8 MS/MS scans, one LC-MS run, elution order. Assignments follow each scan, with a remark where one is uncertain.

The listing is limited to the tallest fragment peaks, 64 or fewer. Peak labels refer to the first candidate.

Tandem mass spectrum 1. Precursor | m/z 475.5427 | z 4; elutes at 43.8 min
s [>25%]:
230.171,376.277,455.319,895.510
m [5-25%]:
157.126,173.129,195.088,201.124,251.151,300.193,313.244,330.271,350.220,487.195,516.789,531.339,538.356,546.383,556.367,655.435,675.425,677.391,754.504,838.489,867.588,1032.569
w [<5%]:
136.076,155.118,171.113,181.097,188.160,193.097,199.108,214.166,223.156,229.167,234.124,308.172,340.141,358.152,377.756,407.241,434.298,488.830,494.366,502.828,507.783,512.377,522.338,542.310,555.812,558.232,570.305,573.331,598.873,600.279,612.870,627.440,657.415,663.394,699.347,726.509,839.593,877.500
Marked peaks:
376.28,y1 +K(tmt)
546.38,y3 +AV
675.43,y4 +E
838.49,y5 +Y
895.51,y6 +G
1032.57,y7 +H
516.79,y7 2+
573.33,y8 2+ +L
455.32,b2 +K(tmt)P
556.37,b3 +T
655.44,b4 +V
754.50,b5 +V
377.76,b5 2+
867.59,b6 +L
434.30,b6 2+
502.83,b7 2+ +H
531.34,b8 2+ +G
612.87,b9 2+ +Y
677.39,b10 2+ +E
657.42,y4-H2O
877.50,y6-H2O
507.78,y7-H2O 2+
663.39,y10-H2O 2+
538.36,b3-H2O
522.34,b8-H2O 2+
330.27,a1
627.44,a4
726.51,a5
839.59,a6
171.11,int. AV
173.13,int. TV-CO
181.10,int. PT-H2O
195.09,int. HG
199.11,int. PT
201.12,int. TV
223.16,int. LH-CO
251.15,int. LH
300.19,int. TVV
308.17,int. LHG
350.22,int. VLH
358.15,int. HGY
407.24,int. VLHG
487.20,int. HGYE
136.08,imm. Y
230.17,cleaved tag
Sequence: K(tmt)PTVVLHGYEAVK(tmt) (high); or (tmt)-KPTVVLHGYEAVK(tmt) (very low)
These differ only in where the modification sits.
Modified residues: a TMT 6/10/11-plex tag on K1 and a TMT 6/10/11-plex tag on K13

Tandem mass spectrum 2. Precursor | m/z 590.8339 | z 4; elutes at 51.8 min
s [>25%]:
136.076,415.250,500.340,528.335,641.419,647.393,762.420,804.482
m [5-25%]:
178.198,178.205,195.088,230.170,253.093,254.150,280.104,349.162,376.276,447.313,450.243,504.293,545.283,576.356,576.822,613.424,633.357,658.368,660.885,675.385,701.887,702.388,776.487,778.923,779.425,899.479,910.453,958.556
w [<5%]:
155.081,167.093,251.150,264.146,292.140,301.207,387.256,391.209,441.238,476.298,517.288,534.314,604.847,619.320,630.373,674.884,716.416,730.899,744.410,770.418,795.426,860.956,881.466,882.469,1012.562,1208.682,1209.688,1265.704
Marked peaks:
376.28,y1 +K(tmt)
447.31,y2 +A
576.36,y3 +E
647.39,y4 +A
762.42,y5 +N(deam)
899.48,y6 +H
450.24,y6 2+
1012.56,y7 +I
1208.68,y9 +PV
604.85,y9 2+
1265.70,y10 +G
633.36,y10 2+
701.89,y11 2+ +H
778.92,y13 2+ +PG
301.21,b1 +(tmt)-A
415.25,b2 +N
528.34,b3 +I
641.42,b4 +I
804.48,b5 +Y
958.56,b7 +PG
576.82,b9 2+ +HG
674.88,b11 2+ +PV
630.37,y4-NH3
744.41,y5-H2O
881.47,y6-H2O
441.24,y6-H2O 2+
387.26,a2
500.34,a3
613.42,a4
776.49,a5
155.08,int. PG
167.09,int. GH-CO
195.09,int. GH
251.15,int. IH
253.09,int. HN(deam)
254.15,int. GPV
292.14,int. PGH
349.16,int. PGHG
391.21,int. HGPV
545.28,int. PGHGPV
136.08,imm. Y
230.17,cleaved tag
702.39,y11 2+ M+1
779.43,y13 2+ M+1
882.47,y6-H2O M+1
1209.69,y9 M+1
Sequence: (tmt)-ANIIYPGHGPVIHN(deam)AEAK(tmt) (very high)
Modified residues: a TMT 6/10/11-plex tag on the N-terminus, deamidation on N14 and a TMT 6/10/11-plex tag on K18
Protein match: Endoribonuclease LACTB2 (Lactb2, Q99KR3)

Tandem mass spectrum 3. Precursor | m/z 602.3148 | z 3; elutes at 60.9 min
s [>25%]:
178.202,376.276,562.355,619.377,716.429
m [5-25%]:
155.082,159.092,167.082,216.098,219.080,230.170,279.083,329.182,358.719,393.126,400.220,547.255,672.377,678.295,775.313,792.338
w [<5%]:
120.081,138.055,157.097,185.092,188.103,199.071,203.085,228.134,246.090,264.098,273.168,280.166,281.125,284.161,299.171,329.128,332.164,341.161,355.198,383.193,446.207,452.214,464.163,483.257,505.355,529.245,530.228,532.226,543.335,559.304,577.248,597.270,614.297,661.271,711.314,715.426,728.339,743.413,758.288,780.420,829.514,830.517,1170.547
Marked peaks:
376.28,y1 +K(tmt)
562.36,y2 +W
619.38,y3 +G
716.43,y4 +P
358.72,y4 2+
829.51,y5 +L
216.10,b2 +TN
329.18,b3 +L
400.22,b4 +A
547.26,b5 +M(ox)
678.30,b6 +M
792.34,b7 +N
273.17,y2-NH3 2+
199.07,b2-NH3
383.19,b4-NH3
483.26,b5-CH4SO
529.25,b5-H2O
530.23,b5-NH3
614.30,b6-CH4SO
661.27,b6-NH3
728.34,b7-CH4SO
775.31,b7-NH3
188.10,a2
155.08,int. PG
157.10,int. PS-CO
167.08,int. PS-H2O
185.09,int. PS
219.08,int. AM(ox)
228.13,int. NL
246.09,int. MN
279.08,int. M(ox)M
299.17,int. NLA
332.16,int. LAM(ox)
341.16,int. PGW
355.20,int. SLPG
393.13,int. M(ox)MN
446.21,int. NLAM(ox)
464.16,int. AM(ox)MN
159.09,imm. W
230.17,cleaved tag
Sequence: TNLAM(ox)MNPSLPGWK(tmt) (very high)
Modified residues: oxidation on M5 and a TMT 6/10/11-plex tag on K14
Protein match: Phosphoenolpyruvate carboxykinase, cytosolic [GTP] (Pck1, Q9Z2V4)

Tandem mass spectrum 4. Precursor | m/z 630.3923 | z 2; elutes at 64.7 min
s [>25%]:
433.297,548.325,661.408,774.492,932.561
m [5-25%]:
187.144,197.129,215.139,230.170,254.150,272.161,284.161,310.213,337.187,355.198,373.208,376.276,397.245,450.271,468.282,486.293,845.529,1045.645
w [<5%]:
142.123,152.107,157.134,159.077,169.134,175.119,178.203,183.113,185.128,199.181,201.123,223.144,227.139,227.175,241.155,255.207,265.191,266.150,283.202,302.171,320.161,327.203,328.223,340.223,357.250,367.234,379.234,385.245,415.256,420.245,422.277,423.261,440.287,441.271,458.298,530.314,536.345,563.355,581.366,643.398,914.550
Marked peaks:
376.28,y1 +K(tmt)
433.30,y2 +G
548.33,y3 +D
661.41,y4 +I
774.49,y5 +L
845.53,y6 +A
932.56,y7 +S
1045.65,y8 +L
215.14,b2 +LT
328.22,b3 +L
415.26,b4 +S
486.29,b5 +A
530.31,y3-H2O
643.40,y4-H2O
379.23,y5-NH3 2+
914.55,y7-H2O
197.13,b2-H2O
310.21,b3-H2O
397.25,b4-H2O
468.28,b5-H2O
581.37,b6-H2O
187.14,a2
458.30,a5
157.13,int. AL-CO
159.08,int. SA
183.11,int. LS-H2O
185.13,int. AL
199.18,int. LI-CO
201.12,int. LS
227.18,int. LI
254.15,int. LSA-H2O
272.16,int. LSA
284.16,int. TLS-H2O
302.17,int. TLS
373.21,int. TLSA
385.25,int. LSAL
230.17,cleaved tag
Sequence: LTLSALIDGK(tmt) (very high)
Modified residues: a TMT 6/10/11-plex tag on K10

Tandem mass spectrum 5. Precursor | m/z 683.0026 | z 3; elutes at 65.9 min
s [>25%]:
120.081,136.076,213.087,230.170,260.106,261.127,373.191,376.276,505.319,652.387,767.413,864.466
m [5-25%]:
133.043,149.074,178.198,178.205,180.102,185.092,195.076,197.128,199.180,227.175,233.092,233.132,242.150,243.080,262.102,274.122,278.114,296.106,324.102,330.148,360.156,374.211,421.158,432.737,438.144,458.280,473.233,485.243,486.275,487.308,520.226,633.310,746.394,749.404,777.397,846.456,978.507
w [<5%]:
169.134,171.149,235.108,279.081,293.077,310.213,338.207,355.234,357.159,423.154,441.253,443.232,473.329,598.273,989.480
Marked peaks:
376.28,y1 +K(tmt)
505.32,y2 +E
652.39,y3 +F
767.41,y4 +D
864.47,y5 +P
432.74,y5 2+
978.51,y6 +N
260.11,b2 +MQ
373.19,b3 +L
486.28,b4 +I
633.31,b5 +M(ox)
746.39,b6 +L
487.31,y2-H2O
749.40,y4-H2O
846.46,y5-H2O
243.08,b2-NH3
458.28,a4
185.09,int. PD-CO
199.18,int. LI-CO
213.09,int. PD
227.18,int. LI
233.13,int. IM(ox)-CO
242.15,int. QL
261.13,int. IM(ox)
274.12,int. LC(cam)
278.11,int. YN
296.11,int. C(cam)Y-CO
324.10,int. C(cam)Y
355.23,int. QLI
360.16,int. PDF
374.21,int. LIM(ox)
421.16,int. M(ox)LC(cam)
438.14,int. C(cam)YN
120.08,imm. F
133.04,imm. C(cam)
136.08,imm. Y
230.17,cleaved tag
Sequence: MQLIM(ox)LC(cam)YNPDFEK(tmt) (very high)
Modified residues: oxidation on M5, carbamidomethylation on C7 and a TMT 6/10/11-plex tag on K14
Protein match: Glutathione S-transferase Mu 1 (Gstm1, P10649)

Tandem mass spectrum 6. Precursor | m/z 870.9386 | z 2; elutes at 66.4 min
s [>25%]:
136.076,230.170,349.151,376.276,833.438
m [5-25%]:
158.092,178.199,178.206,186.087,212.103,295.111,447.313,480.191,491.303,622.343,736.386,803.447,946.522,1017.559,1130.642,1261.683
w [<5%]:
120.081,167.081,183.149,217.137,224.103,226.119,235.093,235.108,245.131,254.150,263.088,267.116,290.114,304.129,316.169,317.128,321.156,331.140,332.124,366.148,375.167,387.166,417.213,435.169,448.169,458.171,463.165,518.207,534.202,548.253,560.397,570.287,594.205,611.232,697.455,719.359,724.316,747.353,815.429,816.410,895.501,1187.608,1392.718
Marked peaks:
376.28,y1 +K(tmt)
491.30,y2 +D
622.34,y3 +M
736.39,y4 +N
833.44,y5 +P
946.52,y6 +L
1017.56,y7 +A
1130.64,y8 +I
1261.68,y9 +M
1392.72,y10 +M
186.09,b2 +NA
349.15,b3 +Y
480.19,b4 +M
611.23,b5 +M
724.32,b6 +I
719.36,y4-NH3
815.43,y5-H2O
816.41,y5-NH3
331.14,b3-H2O
332.12,b3-NH3
463.17,b4-NH3
594.21,b5-NH3
158.09,a2
321.16,a3
212.10,int. PN
217.14,int. MI-CO
235.09,int. MM-CO
235.11,int. AY
245.13,int. MI
263.09,int. MM
267.12,int. YM-CO
295.11,int. YM
316.17,int. MIA
366.15,int. AYM
458.17,int. PNMD
136.08,imm. Y
230.17,cleaved tag
Sequence: NAYMMIALPNMDK(tmt) (very high)
Modified residues: a TMT 6/10/11-plex tag on K13
Protein match: Kynurenine 3-monooxygenase (Kmo, Q91WN4)

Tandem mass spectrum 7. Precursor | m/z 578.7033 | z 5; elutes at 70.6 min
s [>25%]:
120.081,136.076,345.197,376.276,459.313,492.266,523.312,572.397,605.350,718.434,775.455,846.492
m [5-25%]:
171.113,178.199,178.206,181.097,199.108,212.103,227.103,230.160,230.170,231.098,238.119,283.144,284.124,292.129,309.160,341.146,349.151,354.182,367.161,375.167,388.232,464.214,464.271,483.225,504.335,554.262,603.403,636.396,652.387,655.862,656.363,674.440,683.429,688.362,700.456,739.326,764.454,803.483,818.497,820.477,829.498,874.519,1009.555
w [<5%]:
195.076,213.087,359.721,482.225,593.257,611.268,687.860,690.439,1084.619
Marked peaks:
376.28,y1 +K(tmt)
523.31,y2 +M(ox)
636.40,y3 +L
764.45,y4 +Q
687.86,y10 2+
345.20,b1 +(tmt)-D
492.27,b2 +F
605.35,b3 +L
718.43,b4 +L
775.46,b5 +G
846.49,b6 +A
1009.56,b7 +Y
459.31,y2-CH4SO
572.40,y3-CH4SO
700.46,y4-CH4SO
829.50,y5-CH4SO
1084.62,y8-CH4SO
655.86,y10-CH4SO 2+
464.27,a2
690.44,a4
818.50,a6
171.11,int. LG
181.10,int. PT-H2O
199.11,int. PT
213.09,int. TE-H2O
227.10,int. PE
231.10,int. TE
284.12,int. PEG
292.13,int. YQ
464.21,int. AYQT
482.23,int. PEGPT
611.27,int. PEGPTE
120.08,imm. F
136.08,imm. Y
230.17,cleaved tag
656.36,y10-CH4SO 2+ M+1
688.36,y10 2+ M+1
Sequence: (tmt)-DFLLGAYQTEFPEGPTEQLM(ox)K(tmt) as its M+1 isotope (very high)
Modified residues: a TMT 6/10/11-plex tag on the N-terminus, oxidation on M20 and a TMT 6/10/11-plex tag on K21
Protein match: Bifunctional epoxide hydrolase 2 (Ephx2, P34914)

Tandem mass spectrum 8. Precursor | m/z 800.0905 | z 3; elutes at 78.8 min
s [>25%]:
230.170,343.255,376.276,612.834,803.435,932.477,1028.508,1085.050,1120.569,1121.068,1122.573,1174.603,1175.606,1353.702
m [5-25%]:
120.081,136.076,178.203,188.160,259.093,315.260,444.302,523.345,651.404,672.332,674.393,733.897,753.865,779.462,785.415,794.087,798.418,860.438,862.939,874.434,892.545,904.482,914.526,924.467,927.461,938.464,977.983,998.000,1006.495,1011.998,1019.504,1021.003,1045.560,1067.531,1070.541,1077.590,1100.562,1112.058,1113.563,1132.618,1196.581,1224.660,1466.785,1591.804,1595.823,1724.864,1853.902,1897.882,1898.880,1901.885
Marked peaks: no assignments
Sequence: no confident match

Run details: The sample was sourced from Mus musculus. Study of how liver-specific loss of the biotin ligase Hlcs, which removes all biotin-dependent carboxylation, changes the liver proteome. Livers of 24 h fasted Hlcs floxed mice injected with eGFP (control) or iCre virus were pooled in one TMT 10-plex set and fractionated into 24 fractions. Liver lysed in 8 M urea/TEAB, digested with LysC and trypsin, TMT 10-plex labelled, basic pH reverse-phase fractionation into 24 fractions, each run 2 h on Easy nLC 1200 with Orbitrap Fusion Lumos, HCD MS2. Sample conditions: run type: fraction series; material: liver; genotype: Hlcs floxed; time: 24 h fasted; tmt mix: eGFP-injected control and iCre-injected Hlcs liver knockout; fraction: 6. Digest: trypsin. Fragmentation was carried out by HCD, with Orbitrap Fusion Lumos as the instrument.